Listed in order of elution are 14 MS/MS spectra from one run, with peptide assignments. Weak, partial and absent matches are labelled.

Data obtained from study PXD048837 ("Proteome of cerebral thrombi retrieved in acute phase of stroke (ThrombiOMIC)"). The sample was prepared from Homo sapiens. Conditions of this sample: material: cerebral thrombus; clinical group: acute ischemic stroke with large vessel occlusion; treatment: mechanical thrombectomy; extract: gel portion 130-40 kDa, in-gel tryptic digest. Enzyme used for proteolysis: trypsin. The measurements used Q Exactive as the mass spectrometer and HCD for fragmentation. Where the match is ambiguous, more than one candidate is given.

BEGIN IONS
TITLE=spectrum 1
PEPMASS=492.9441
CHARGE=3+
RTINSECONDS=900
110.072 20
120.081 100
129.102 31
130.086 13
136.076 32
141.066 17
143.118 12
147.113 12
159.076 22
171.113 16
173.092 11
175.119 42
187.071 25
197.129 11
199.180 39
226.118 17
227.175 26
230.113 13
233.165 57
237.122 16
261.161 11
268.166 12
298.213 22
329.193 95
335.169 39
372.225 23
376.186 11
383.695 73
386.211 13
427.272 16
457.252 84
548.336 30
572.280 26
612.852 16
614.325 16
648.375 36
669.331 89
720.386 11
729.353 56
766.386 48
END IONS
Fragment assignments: 175.119: y1, 386.211: y3, 457.252: y4, 572.280: y5, 669.331: y6, 335.169: y6^2+, 766.386: y7, 383.695: y7^2+, 227.175: b2, 298.213: b3, 199.180: a2
Best hit: LLAVAATAPPDAPNR (secure)

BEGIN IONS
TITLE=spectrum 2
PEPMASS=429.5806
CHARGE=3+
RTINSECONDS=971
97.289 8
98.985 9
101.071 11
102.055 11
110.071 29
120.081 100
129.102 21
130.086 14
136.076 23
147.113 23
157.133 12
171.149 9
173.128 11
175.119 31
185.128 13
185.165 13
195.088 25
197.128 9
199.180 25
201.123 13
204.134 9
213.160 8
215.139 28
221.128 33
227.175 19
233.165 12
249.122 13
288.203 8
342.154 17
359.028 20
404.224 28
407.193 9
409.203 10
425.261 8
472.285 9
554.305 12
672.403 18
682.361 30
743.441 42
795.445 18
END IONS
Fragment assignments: 147.113: y1, 213.160: b2, 129.102: y1-H2O, 130.086: y1-NH3, 185.165: a2, 101.071: immonium Q, 102.055: immonium E
Best hit: VIIVQAC[Propionamide]RGEK (uncertain)

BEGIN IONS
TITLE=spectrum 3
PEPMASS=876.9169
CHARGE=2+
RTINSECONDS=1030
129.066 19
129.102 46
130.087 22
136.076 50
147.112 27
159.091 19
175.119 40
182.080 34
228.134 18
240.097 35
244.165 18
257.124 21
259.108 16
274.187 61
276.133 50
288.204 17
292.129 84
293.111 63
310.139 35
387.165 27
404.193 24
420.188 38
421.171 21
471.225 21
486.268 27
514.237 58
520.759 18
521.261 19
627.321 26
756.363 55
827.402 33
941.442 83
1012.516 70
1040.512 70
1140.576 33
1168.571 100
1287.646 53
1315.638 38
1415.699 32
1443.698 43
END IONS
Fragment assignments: 175.119: y1, 274.187: y2, 486.268: y4
Best hit: EDVTM[Oxidation]ATVM[Oxidation]GSLPDVR (uncertain)

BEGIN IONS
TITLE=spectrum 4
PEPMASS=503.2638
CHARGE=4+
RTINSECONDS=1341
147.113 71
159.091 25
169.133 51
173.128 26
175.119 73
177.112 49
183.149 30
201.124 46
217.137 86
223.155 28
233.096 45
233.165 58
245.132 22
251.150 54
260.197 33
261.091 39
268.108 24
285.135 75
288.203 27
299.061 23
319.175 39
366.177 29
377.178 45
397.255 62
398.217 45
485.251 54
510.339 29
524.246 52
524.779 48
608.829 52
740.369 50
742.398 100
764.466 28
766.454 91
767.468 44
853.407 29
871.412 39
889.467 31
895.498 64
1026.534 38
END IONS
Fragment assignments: 147.113: y1, 260.197: y2, 397.255: y3, 510.339: y4, 766.454: y7, 895.498: y8, 1026.534: y9, 285.135: b2, 398.217: b3, 485.251: b4, 740.369: b7, 871.412: b8, 853.407: b8-H2O
Best hit: FHISPTGMIMEGAQLHIK (secure)

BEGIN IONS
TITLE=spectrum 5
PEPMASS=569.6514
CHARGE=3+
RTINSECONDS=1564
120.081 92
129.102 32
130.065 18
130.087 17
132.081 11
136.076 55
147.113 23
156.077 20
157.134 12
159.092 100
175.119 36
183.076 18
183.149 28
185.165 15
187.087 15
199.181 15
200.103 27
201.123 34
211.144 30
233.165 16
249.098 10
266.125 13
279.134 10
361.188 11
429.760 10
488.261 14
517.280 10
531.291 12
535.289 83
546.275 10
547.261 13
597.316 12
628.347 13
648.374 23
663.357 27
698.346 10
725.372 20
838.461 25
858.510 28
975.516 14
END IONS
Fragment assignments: 147.113: y1, 535.289: y5, 648.374: y6, 858.510: y8, 429.760: y8^2+, 266.125: b2, 663.357: b6, 129.102: y1-H2O, 130.087: y1-NH3, 517.280: y5-H2O, 249.098: b2-NH3, 546.275: b5-H2O, 547.261: b5-NH3, 183.149: int(PL-CO), 211.144: int(PL), 120.081: immonium F, 159.092: immonium W
Best hit: QHQLGVWPLLPGSFK (probable)
Likely also present: AQLADSFHLQQFFR (3+, m/z 569.96): 175.119: y1, 200.103: b2, 597.316: y4, 725.372: y5, 838.461: y6, 975.516: y7

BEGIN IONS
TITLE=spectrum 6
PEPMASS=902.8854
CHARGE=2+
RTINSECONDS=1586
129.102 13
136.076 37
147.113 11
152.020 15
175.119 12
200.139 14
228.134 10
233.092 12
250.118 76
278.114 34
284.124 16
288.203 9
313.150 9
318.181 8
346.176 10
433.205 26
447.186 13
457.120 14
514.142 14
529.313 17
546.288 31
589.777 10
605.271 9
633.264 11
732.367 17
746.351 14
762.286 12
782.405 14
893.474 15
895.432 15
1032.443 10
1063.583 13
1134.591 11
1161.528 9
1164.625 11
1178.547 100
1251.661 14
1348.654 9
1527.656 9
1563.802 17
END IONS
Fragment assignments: no assignments
Best hit: unknown

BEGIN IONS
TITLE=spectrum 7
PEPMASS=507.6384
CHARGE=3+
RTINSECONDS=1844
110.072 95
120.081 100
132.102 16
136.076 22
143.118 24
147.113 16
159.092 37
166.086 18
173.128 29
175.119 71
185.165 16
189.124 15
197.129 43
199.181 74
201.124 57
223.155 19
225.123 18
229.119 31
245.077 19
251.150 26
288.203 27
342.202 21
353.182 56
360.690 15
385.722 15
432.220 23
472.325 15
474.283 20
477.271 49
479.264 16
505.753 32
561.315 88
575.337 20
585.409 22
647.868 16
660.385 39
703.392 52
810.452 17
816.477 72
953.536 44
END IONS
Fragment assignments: 175.119: y1, 575.337: y4, 703.392: y5, 816.477: y6, 953.536: y7, 477.271: y7^2+, 647.868: y10^2+, 342.202: b3, 199.181: a2, 479.264: int(DLLH), 110.072: immonium H
Best hit: LLDLLHLQLIC[Propionamide]R (secure)

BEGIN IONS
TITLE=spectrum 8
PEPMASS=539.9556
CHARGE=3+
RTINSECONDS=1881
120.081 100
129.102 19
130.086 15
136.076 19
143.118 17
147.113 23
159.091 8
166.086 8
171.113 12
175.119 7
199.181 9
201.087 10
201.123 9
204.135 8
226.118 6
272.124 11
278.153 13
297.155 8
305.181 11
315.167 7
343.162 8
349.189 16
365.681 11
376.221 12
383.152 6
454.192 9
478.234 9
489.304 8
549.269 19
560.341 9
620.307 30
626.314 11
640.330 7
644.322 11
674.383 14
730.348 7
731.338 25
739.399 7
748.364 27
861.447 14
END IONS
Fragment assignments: 147.113: y1, 278.153: y2, 349.189: y3, 478.234: y4, 549.269: y5, 620.307: y6, 748.364: y7, 861.447: y8, 171.113: b2, 315.167: b4, 644.322: b7, 129.102: y1-H2O, 130.086: y1-NH3, 730.348: y7-H2O, 731.338: y7-NH3, 365.681: y7-H2O^2+, 297.155: b4-H2O, 626.314: b7-H2O, 739.399: b8-H2O, 143.118: a2, 201.087: int(AE), 201.123: int(VT), 272.124: int(AAE), 343.162: int(AAEA)
Best hit: VAGSVTELIQAAEAMK (secure)

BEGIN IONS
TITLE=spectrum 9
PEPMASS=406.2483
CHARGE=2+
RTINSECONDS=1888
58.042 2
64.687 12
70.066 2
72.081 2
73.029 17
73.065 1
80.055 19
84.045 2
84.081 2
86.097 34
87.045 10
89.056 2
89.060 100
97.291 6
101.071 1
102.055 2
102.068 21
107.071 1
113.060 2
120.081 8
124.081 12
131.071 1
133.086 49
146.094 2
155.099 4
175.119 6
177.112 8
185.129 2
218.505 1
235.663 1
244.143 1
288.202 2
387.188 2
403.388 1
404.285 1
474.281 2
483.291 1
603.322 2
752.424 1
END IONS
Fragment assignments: no assignments
Best hit: no peptide assigned

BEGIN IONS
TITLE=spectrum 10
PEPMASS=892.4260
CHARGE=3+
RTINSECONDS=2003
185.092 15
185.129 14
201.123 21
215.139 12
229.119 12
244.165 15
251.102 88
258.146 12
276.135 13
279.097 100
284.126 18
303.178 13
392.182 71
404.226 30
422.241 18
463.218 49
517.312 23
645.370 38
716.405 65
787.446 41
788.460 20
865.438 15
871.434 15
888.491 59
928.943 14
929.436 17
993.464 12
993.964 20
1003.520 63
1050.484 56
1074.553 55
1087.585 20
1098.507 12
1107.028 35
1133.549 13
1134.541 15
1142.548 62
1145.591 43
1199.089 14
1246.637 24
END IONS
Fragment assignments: 422.241: y3, 258.146: y2-NH3, 404.226: y3-H2O
Best hit: ANQQFLVYC[Propionamide]EIDGSGNGWTVFQK (uncertain)

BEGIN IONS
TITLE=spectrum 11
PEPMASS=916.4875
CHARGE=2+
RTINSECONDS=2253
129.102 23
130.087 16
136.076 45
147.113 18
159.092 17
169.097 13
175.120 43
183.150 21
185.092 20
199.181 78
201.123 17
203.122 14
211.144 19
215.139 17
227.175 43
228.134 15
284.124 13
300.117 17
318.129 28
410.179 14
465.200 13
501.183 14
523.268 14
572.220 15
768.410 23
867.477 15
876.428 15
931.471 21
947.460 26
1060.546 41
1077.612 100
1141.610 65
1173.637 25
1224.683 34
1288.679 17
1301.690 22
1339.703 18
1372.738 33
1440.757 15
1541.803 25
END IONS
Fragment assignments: 175.120: y1, 768.410: y6, 931.471: y7, 1141.610: y9, 1288.679: y10, 227.175: b2, 867.477: y7-CH4SO, 1077.612: y9-CH4SO, 1224.683: y10-CH4SO, 1339.703: y11-CH4SO, 1440.757: y12-CH4SO, 1541.803: y13-CH4SO, 199.181: a2, 318.129: int(TTD), 465.200: int(TTDF), 136.076: immonium Y
Best hit: IITTDFPLYFVIM[Oxidation]SR (probable)

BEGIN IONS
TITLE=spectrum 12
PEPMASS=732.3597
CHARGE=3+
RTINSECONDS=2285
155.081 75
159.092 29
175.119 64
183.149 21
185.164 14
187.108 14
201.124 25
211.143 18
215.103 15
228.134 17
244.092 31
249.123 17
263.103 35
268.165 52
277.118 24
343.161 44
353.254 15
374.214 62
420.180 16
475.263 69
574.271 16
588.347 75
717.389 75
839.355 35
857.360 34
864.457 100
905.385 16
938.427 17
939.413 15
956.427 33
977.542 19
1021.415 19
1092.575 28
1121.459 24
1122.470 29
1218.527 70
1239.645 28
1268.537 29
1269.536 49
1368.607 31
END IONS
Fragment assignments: 175.119: y1, 374.214: y4, 475.263: y5, 588.347: y6, 717.389: y7, 864.457: y8, 977.542: y9, 1092.575: y10, 1239.645: y11, 211.143: b2, 857.360: b9, 956.427: b10, 1218.527: b12, 839.355: b9-H2O, 938.427: b10-H2O, 939.413: b10-NH3, 183.149: a2, 187.108: int(SV), 249.123: int(FE-CO), 263.103: int(FD), 277.118: int(FE)
Best hit: IPESGGDNSVFDIFELTGAAR (secure)

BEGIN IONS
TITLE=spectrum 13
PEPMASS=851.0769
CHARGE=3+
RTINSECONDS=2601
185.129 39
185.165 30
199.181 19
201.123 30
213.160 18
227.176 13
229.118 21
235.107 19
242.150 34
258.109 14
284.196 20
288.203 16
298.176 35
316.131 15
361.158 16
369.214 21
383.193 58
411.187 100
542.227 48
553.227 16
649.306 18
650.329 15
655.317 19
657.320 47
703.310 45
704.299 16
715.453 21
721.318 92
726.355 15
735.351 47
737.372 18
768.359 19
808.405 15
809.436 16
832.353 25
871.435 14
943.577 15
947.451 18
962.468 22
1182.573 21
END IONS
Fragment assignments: 553.227: y5, 721.318: y7, 361.158: y7^2+, 962.468: y9, 411.187: b4, 542.227: b5, 655.317: b6, 726.355: b7, 657.320: y7-CH4SO, 703.310: y7-H2O, 704.299: y7-NH3, 832.353: y8-NH3, 383.193: a4
Best hit: [Gln->pyro-Glu]-QEGLMIASSLLNEGYLQPAGDM[Oxidation]SK (probable)

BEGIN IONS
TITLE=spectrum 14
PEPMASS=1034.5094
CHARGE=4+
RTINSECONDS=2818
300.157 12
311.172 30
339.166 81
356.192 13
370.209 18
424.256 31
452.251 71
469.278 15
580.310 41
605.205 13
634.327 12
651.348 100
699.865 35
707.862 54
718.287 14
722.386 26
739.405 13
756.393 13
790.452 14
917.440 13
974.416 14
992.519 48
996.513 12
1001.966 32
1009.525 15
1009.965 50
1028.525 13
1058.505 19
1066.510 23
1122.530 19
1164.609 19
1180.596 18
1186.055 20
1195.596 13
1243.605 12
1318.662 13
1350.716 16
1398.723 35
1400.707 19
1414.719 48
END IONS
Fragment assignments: 790.452: y7, 1180.596: y10, 1414.719: y12, 707.862: y12^2+, 1009.965: y18^2+, 1066.510: y19^2+, 339.166: b3, 452.251: b4, 580.310: b5, 651.348: b6, 722.386: b7, 992.519: b10, 1350.716: y12-CH4SO, 1186.055: y21-NH3^2+, 634.327: b6-NH3, 311.172: a3, 424.256: a4, 300.157: int(GEL), 356.192: int(VGQA), 370.209: int(LQQ), 469.278: int(NLLQ)
Best hit: [Gln->pyro-Glu]-QNLLQAAGNVGQASGELLQQIGESDTDPHFQDALM[Oxidation]QLAK (probable)